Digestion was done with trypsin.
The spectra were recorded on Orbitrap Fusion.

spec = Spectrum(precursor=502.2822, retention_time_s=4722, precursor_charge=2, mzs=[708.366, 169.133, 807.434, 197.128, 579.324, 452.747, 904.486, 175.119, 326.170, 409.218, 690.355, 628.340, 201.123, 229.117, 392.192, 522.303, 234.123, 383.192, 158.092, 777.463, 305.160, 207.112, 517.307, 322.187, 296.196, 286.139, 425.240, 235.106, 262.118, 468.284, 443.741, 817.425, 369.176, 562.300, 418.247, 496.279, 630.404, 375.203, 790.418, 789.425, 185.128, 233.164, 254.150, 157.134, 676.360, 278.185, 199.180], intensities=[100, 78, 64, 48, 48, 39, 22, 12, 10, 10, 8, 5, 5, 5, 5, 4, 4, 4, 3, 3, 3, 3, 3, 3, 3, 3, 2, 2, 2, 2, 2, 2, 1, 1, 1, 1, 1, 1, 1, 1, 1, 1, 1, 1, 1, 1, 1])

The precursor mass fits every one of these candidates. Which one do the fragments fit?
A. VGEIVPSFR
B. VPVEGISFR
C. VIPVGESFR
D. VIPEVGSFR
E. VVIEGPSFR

Final answer: B, VPVEGISFR. Matching b and y ions: 6 for A, 12 for B, 5 for C, 5 for D and 5 for E.

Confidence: 99%
Explained peaks:
158.092 y1-NH3
169.133 a2
175.119 y1
197.128 b2
201.123 internal IS
207.112 internal SF-CO
229.117 internal VE
235.106 internal SF
278.185 b3-H2O
286.139 internal VEG
296.196 b3
305.160 y2-NH3
322.187 y2
326.170 internal PVE
383.192 internal PVEG
392.192 y3-NH3
409.218 y3
425.240 b4
443.741 y8-H2O²⁺
452.747 y8²⁺
496.279 internal PVEGI
522.303 y4
562.300 y5-NH3
579.324 y5
690.355 y6-H2O
708.366 y6
789.425 y7-H2O
807.434 y7
904.486 y8